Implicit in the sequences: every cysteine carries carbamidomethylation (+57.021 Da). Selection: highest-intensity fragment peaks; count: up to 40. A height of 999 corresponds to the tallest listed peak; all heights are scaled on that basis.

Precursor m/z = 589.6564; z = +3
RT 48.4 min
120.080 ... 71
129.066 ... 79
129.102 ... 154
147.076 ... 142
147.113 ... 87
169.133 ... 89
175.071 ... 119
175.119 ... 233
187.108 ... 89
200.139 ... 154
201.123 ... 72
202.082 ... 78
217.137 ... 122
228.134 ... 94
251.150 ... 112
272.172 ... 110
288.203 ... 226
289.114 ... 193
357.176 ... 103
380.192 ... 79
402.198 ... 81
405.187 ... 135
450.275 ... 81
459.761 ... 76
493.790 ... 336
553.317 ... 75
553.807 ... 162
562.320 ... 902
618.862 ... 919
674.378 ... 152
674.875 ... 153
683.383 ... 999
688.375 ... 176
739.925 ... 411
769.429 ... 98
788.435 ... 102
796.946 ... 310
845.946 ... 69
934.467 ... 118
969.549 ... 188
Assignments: 683.383 -> y12++ | 618.862 -> y11++ | 562.320 -> y10++ | 739.925 -> y13++ | 493.790 -> y9++ | 796.946 -> y14++ | 175.119 -> y1 | 289.114 -> b3 | 969.549 -> y9-NH3 | 553.807 -> y10-NH3++ | 200.139 -> int. NL-CO | 674.875 -> y12-NH3++ | 674.378 -> y12-H2O++ | 147.076 -> a2 | 175.071 -> b2 | 251.150 -> int. LH | 272.172 -> y2 | 357.176 -> int. NLE | 788.435 -> y14-NH3++ | 769.429 -> y7-NH3 | 228.134 -> int. NL | 450.275 -> y8++ | 402.198 -> b4 | 380.192 -> int. ELH | 202.082 -> int. SN | 553.317 -> y10-H2O++ | 201.123 -> int. SL
Candidates, best first:
- SSNLELHSLSTGRLPR	99%
Modifications: none
Calculated mass: 1765.9435 Da
Cleavages seen: 9 of 15
Taxon: Homo sapiens
Residues whose order the peaks leave open: L9-L14

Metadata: Sample organism: Homo sapiens. The sample: clinical group: histologically normal; time: fetal; material: liver; extract: basic reversed-phase peptide fractionation; method: basic reversed-phase fractionation, LTQ Orbitrap Elite; fraction: 17. The peptide ions were fragmented by HCD.